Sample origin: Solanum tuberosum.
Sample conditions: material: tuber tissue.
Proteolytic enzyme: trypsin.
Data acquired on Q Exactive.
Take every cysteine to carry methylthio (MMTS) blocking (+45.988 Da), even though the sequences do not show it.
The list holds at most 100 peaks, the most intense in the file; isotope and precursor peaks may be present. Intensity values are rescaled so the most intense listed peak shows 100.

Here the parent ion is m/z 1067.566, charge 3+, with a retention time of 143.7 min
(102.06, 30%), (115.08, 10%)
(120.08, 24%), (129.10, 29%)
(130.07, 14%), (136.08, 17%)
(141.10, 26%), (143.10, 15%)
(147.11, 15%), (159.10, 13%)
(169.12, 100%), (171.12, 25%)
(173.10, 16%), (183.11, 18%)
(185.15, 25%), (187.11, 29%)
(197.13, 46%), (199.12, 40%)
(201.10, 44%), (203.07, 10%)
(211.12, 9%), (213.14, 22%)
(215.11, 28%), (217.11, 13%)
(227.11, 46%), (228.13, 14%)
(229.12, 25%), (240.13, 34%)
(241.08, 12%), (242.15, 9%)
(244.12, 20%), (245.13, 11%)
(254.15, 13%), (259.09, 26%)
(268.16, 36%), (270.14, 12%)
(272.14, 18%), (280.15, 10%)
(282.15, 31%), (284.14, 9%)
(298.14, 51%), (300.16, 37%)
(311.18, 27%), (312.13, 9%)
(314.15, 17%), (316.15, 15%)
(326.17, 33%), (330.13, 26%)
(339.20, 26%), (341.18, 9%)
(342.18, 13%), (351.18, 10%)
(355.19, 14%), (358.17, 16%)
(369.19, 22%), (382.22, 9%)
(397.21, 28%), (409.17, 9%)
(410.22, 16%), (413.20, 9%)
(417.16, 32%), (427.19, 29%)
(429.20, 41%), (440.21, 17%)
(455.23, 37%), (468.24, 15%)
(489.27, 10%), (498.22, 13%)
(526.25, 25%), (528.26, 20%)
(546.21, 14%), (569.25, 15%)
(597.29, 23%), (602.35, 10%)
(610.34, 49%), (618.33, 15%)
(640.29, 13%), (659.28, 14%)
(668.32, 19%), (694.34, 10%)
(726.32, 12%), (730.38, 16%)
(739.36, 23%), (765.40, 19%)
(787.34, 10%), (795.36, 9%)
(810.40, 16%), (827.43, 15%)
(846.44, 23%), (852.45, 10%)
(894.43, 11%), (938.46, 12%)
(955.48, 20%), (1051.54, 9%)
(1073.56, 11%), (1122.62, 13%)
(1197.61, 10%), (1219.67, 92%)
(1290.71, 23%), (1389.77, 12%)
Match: LVSDLNNAQLESDVDVVVAPPFLYIDQVK (0.90)
Formula: C145H230N34O47; Calculated monoisotopic mass: 3199.6653 Da; Explained intensity: 19%; Bonds covered: 9 of 28; Neutral mass: 3199.676 Da; Order not fixed by the main ion series: L1-A8, L10-E11, S12-V17, P21-Y24, D26-K29
Peak labels:
489.27	y4
602.35	y5
1122.62	y9
1219.67	y10
610.34	y10++
1290.71	y11
1389.77	y12
827.43	b8
955.48	b9
1197.61	b11
397.21	b4-H2O
739.36	b7-NH3
810.40	b8-NH3
938.46	b9-NH3
1051.54	b10-NH3
102.06	immonium E
120.08	immonium F
136.08	immonium Y